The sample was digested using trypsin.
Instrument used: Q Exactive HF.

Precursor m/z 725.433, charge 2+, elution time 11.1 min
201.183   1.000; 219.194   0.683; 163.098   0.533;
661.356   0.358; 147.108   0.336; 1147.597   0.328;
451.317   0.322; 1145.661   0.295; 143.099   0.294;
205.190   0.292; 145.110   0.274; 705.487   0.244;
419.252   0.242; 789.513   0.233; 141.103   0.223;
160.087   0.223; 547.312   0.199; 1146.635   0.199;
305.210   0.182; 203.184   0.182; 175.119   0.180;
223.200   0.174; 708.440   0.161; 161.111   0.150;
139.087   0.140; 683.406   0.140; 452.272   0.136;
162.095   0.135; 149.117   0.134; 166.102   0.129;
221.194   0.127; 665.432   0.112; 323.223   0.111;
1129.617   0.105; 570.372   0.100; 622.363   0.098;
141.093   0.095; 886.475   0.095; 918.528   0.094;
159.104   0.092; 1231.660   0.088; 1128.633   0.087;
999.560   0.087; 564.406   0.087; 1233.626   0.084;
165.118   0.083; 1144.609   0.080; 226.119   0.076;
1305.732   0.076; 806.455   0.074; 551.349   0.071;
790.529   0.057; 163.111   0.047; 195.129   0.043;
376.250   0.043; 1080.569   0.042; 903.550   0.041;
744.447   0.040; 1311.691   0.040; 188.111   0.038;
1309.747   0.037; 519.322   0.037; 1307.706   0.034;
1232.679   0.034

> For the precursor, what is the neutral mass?
1448.851 Da, the result of (m/z minus 1.00728) times 2.

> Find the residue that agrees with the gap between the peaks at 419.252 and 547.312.
gap=128.060; residue=glutamine (Q); residue mass=128.059

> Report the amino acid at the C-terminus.
Lysine (K).

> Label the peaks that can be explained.
- y1 +K[iTRAQ8plex], 451.317
- y2 +L, 564.406
- y4 +PQ, 789.513
- y5 +N, 903.550
- b1 +[iTRAQ8plex]-N, 419.252
- b2 +Q, 547.312
- b3 +N, 661.356
- b5 +PQ, 886.475
- b6 +L, 999.560
- a2, 519.322
- cleaved tag, 305.210

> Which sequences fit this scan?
{"[iTRAQ8plex]-NQNPQLK[iTRAQ8plex]": "almost certain, 99%"}

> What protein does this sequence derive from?
Splicing factor proline/glutamine-rich (A0A3Q1FTV8), residues 136 to 142.

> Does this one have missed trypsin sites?
No missed sites.